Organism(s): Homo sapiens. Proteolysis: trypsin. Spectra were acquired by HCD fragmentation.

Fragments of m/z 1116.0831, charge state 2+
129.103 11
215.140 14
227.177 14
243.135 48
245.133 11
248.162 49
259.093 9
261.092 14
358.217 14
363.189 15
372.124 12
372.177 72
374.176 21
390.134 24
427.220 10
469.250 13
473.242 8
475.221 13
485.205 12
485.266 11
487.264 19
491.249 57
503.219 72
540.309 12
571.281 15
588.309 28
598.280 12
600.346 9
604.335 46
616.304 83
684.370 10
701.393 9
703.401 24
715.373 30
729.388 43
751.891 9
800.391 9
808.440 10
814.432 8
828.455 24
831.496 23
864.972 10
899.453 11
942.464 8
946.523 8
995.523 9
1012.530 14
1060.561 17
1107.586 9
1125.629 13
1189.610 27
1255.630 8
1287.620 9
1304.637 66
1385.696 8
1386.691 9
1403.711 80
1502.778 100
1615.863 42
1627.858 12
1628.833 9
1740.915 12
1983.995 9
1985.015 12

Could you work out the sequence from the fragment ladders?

The precursor's neutral mass is 2230.152 Da, given m/z 1116.0831 and charge 2+.

y series from the C-terminal end, starting value H2O + H+ (19.018):
y2 248.162: +229.144 = a mass that would fit K + T
y3 363.189: +115.027 = D
y? 491.249: +128.060 = a mass that would fit Q, or A + G
y? 604.335: +113.086 = L/I
y? 703.401: +99.066 = V
y? 831.496: +128.095 = K
y? 946.523: +115.027 = D
y? 1060.561: +114.038 = N
y? 1189.610: +129.049 = E
y? 1304.637: +115.027 = D
y? 1403.711: +99.074 = V
y? 1502.778: +99.067 = V
y? 1615.863: +113.085 = L/I
How far from the last y ion to MH+? 615.30 = a stretch of undetermined residues

Series: b; read from: N-terminus; start: a proton (1.007):
b2 243.135: +242.128 = a mass that would fit E + L/I, or K + N
b3 372.177: +129.042 = E
b4 503.219: +131.042 = M
b5 616.304: +113.085 = L/I
b6 729.388: +113.084 = L/I
b7 828.455: +99.067 = V
b? 1740.915: +912.460 = a stretch of undetermined residues
b? 1983.995: +243.080 = a mass that would fit D + Q, or E + N
What remains between the final b ion and the whole peptide (MH+, less water)? 229.15 = a mass that would fit K + T

The steps fix [242.128 Da]EMLLVVDENDKVL[128.060 Da]D[229.144 Da], where a mass stands for residues that they leave open. Any L could be I.

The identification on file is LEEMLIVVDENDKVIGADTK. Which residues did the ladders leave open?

The gap of 242.128 is LE, calculated 242.127.
The gap of 128.060 is GA, calculated 128.059.
The gap of 229.144 is TK, calculated 229.143.
Its calculated mass is 2230.140 Da, and the precursor gives 2230.152.

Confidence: firm, 99%
Explained peaks: 248.162 is y2 | 363.189 is y3 | 491.249 is y5 | 604.335 is y6 | 703.401 is y7 | 831.496 is y8 | 946.523 is y9 | 1060.561 is y10 | 1189.610 is y11 | 1304.637 is y12 | 1403.711 is y13 | 1502.778 is y14 | 751.891 is y14^2 | 1615.863 is y15 | 808.440 is y15^2 | 864.972 is y16^2 | 243.135 is b2 | 372.177 is b3 | 503.219 is b4 | 616.304 is b5 | 729.388 is b6 | 828.455 is b7 | 1740.915 is b15 | 1983.995 is b18 | 129.103 is y1-H2O | 473.242 is y5-H2O | 1287.620 is y12-NH3 | 1385.696 is y13-H2O | 1386.691 is y13-NH3 | 485.205 is b4-H2O | 215.140 is a2 | 475.221 is a4 | 588.309 is a5 | 701.393 is a6 | 227.177 is int LI | 245.133 is int ML | 259.093 is int EE | 261.092 is int EM | 358.217 is int MLI | 372.124 is int EEM-H2O | 374.176 is int EML | 390.134 is int EEM | 1985.015 is b18 isotope